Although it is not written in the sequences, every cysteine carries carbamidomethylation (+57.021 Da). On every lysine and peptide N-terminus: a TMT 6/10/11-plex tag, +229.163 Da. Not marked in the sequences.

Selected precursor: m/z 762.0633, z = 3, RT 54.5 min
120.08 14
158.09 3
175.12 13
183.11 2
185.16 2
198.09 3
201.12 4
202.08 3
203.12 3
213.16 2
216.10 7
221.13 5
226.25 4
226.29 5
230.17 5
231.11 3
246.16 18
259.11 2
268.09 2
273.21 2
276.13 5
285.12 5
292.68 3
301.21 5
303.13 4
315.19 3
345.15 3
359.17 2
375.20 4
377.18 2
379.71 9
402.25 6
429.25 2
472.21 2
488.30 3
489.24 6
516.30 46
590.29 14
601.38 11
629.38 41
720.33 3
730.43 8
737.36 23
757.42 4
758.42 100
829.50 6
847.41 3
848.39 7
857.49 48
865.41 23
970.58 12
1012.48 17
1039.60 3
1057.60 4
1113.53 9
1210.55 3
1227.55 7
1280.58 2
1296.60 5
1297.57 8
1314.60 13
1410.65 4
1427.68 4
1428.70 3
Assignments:
y1: 175.12
y2: 246.16
y3: 375.20
y4: 489.24
y5: 590.29
y6: 737.36
y7: 865.41
y8: 1012.48
y9: 1113.53
y11: 1314.60
y12: 1427.68
b1: 301.21
b2: 402.25
b3: 516.30
b4: 629.38
b5: 758.42
b6: 857.49
b7: 970.58
b8: 1057.60
y1-17: 158.09
y6-17: 720.33
y7-18: 847.41
y7-17: 848.39
y10-17: 1210.55
y11-18: 1296.60
y11-17: 1297.57
y12-17: 1410.65
b8-18: 1039.60
a1: 273.21
a3: 488.30
a4: 601.38
a5: 730.43
a6: 829.50
int(LS-18): 183.11
int(VL-28): 185.16
int(TN-18): 198.09
int(LS): 201.12
int(SN): 202.08
int(VL): 213.16
int(TN): 216.10
int(FQ): 276.13
int(SNT-18): 285.12
int(SNT): 303.13
int(TFQ-18): 359.17
int(TFQ): 377.18
imm(F): 120.08
cleaved tag: 230.17
Rank 1: ATNIEVLSNTFQFTNEAR, probability 99%
Modifications: only the fixed ones
Precursor error: -0.8 ppm
Bonds covered: 17 of 17
Neutral mass: 2283.168 Da
Order not fixed by the main ion series: none

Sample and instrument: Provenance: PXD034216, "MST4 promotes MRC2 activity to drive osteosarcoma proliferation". The sample was taken from Homo sapiens. The sample: strain: SaOS-2; material: osteosarcoma cells; tmt mix: MST4 overexpression and empty vector control, three replicates each. Peptides were generated by digestion with trypsin. The mass spectrometer used was Orbitrap Fusion, with HCD as the fragmentation method.